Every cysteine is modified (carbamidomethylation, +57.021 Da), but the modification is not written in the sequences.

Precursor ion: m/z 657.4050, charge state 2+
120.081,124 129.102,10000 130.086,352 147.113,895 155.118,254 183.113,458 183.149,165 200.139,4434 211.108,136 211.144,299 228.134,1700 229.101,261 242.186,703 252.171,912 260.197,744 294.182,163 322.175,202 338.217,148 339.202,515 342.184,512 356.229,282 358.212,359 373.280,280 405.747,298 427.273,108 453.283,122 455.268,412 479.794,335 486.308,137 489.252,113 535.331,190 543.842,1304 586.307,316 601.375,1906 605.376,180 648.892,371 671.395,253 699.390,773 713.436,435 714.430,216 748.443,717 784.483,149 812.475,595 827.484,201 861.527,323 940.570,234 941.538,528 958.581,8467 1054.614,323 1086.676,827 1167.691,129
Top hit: NLKPLFPMLLK
Assignment confidence: near certain, 99%
PTMs: none
Molecular formula: C64H108N14O13S
Theoretical neutral mass: 1312.7941 Da
Precursor error: +1.0 ppm
Intensity explained: 90%
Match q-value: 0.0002
Fragment assignments: 120.081 immonium F; 129.102 y1-H2O; 130.086 y1-NH3; 147.113 y1; 183.149 internal PL-CO; 200.139 a2; 211.108 b2-NH3; 211.144 internal PL; 228.134 b2; 229.101 internal PM; 242.186 y2-H2O; 260.197 y2; 338.217 b3-H2O; 339.202 b3-NH3; 342.184 internal PML; 356.229 b3; 358.212 internal PLF; 373.280 y3; 405.747 b7²⁺; 453.283 b4; 455.268 internal PLFP; 479.794 y8²⁺; 486.308 y4-H2O; 489.252 internal LFPM; 535.331 y9-NH3²⁺; 543.842 y9²⁺; 586.307 internal PLFPM; 601.375 y5; 648.892 p-NH3²⁺; 699.390 internal PLFPML; 713.436 b6; 748.443 y6; 861.527 y7; 958.581 y8; 1054.614 b9; 1086.676 y9; 1167.691 b10

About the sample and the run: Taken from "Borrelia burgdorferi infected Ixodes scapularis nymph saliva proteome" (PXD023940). Experimental condition: organism: Ixodes scapularis; material: saliva. The proteins had been digested by trypsin. Data were collected on Q Exactive.